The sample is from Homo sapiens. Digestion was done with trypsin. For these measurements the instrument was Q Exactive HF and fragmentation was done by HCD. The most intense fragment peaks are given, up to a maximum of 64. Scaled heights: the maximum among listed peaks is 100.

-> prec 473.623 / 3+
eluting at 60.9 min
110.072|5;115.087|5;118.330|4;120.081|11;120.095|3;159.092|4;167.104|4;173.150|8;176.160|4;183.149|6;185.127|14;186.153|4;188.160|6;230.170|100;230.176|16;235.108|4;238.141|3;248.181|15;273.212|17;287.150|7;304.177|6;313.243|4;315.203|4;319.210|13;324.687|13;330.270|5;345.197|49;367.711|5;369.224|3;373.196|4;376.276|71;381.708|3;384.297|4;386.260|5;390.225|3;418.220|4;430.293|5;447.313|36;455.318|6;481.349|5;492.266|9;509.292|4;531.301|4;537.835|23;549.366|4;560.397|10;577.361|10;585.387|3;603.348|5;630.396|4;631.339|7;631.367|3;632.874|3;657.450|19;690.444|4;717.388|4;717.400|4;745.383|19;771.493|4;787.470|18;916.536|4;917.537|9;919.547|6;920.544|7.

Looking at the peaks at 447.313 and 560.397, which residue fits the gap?
The interval measures 113.084 and matches leucine or isoleucine (L/I), residue mass 113.084.

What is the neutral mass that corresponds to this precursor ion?
That works out to 1417.847 Da: (m/z − 1.00728) × 3.

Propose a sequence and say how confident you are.
1. [TMT6plex]-N[Deamidated]FRNPLAK[TMT6plex]	very strong, 99%

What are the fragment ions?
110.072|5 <unknown>;115.087|5 <unknown>;118.330|4 <unknown>;120.081|11 <Imm-F>;120.095|3 <unknown>;159.092|4 <unknown>;167.104|4 <unknown>;173.150|8 <unknown>;176.160|4 <unknown>;183.149|6 <unknown>;185.127|14 <internal LA>;186.153|4 <unknown>;188.160|6 <unknown>;230.170|100 <whole tag>;230.176|16 <unknown>;235.108|4 <unknown>;238.141|3 <unknown>;248.181|15 <unknown>;273.212|17 <unknown>;287.150|7 <unknown>;304.177|6 <internal FR>;313.243|4 <unknown>;315.203|4 <unknown>;319.210|13 <unknown>;324.687|13 <b3++>;330.270|5 <unknown>;345.197|49 <b1>;367.711|5 <unknown>;369.224|3 <unknown>;373.196|4 <b4-NH3++>;376.276|71 <y1>;381.708|3 <b4++>;384.297|4 <unknown>;386.260|5 <unknown>;390.225|3 <unknown>;418.220|4 <internal FRN>;430.293|5 <unknown>;447.313|36 <y2>;455.318|6 <unknown>;481.349|5 <unknown>;492.266|9 <b2>;509.292|4 <unknown>;531.301|4 <unknown>;537.835|23 <y7++>;549.366|4 <unknown>;560.397|10 <y3>;577.361|10 <unknown>;585.387|3 <unknown>;603.348|5 <unknown>;630.396|4 <unknown>;631.339|7 <b3-NH3>;631.367|3 <unknown>;632.874|3 <unknown>;657.450|19 <y4>;690.444|4 <unknown>;717.388|4 <unknown>;717.400|4 <unknown>;745.383|19 <b4-NH3>;771.493|4 <y5>;787.470|18 <unknown>;916.536|4 <unknown>;917.537|9 <unknown>;919.547|6 <unknown>;920.544|7 <unknown>.

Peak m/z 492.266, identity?
At m/z 492.266: b2, corresponding to the first 2 residues (NF), charge 1+.

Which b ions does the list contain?
b1, b2, b3 and b4.

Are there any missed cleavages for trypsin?
The sequence shows 1: after R3.